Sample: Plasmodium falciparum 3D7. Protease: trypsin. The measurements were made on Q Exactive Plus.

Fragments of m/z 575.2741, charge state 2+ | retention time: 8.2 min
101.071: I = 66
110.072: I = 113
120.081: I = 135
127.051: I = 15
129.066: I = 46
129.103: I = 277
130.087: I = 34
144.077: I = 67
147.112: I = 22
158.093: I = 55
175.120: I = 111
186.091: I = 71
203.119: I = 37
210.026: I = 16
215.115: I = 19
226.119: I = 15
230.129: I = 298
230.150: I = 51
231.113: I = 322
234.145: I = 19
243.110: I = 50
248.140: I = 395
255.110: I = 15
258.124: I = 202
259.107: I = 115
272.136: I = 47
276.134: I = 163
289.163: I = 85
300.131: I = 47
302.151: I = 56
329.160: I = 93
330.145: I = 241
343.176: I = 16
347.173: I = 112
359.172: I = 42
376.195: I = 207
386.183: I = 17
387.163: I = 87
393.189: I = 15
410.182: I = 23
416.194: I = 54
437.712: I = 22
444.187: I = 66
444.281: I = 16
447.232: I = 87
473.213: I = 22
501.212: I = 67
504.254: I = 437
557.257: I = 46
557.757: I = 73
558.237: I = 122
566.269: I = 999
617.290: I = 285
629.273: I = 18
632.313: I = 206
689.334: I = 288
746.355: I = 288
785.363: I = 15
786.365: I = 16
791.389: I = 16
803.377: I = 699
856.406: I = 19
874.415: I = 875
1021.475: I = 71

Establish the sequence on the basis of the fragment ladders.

The neutral mass is 1148.534 Da for the 2+ precursor at m/z 575.2741.

Here is the y series, read from the C-terminus and starting from water plus a proton (19.018):
y1 175.120: +156.102 = R
y? 289.163: +114.043 = a gap consistent with N, or G + G
y? 376.195: +87.032 = S
y? 447.232: +71.037 = A
y? 504.254: +57.022 = G
y? 632.313: +128.059 = a gap consistent with Q, or A + G
y? 689.334: +57.021 = G
y? 746.355: +57.021 = G
y? 803.377: +57.022 = G
y? 874.415: +71.038 = A
y? 1021.475: +147.060 = F
Step from the final y ion to the whole peptide (MH+): 128.07 = Q

b-ion series, N-terminus onward, starting at 1.007 (a proton):
b2 276.134: +275.127 = a gap consistent with F + Q, or K + M(+15.99)
b3 347.173: +71.039 = A

From these steps alone: QFAGGG(128.059 Da)GAS(114.043 Da)R.

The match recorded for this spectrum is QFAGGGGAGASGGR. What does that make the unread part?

128.059 Da is GA, whose residues add up to 128.059.
114.043 Da is GG, whose residues add up to 114.043.
Whole peptide: calculated 1148.532 Da, measured 1148.534.

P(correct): 99%
Assignments:
y1 +R 175.120
y3 +GG 289.163
y4 +S 376.195
y5 +A 447.232
y6 +G 504.254
y8 +GA 632.313
y9 +G 689.334
y10 +G 746.355
y11 +G 803.377
y12 +A 874.415
y12^2+ 437.712
y13 +F 1021.475
b2 +QF 276.134
b3 +A 347.173
y1-NH3 158.093
y2-NH3 215.115
y3-NH3 272.136
y4-NH3 359.172
y11-H2O 785.363
y11-H2O^2+ 393.189
y12-H2O 856.406
b2-H2O 258.124
b2-NH3 259.107
b3-H2O 329.160
b3-NH3 330.145
b4-H2O 386.183
b4-NH3 387.163
b5-NH3 444.187
b6-NH3 501.212
b7-NH3 558.237
b8-NH3 629.273
a1 101.071
a2 248.140
precursor-H2O^2+ 566.269
int(AG) 129.066
int(AGGG) 243.110
imm(F) 120.081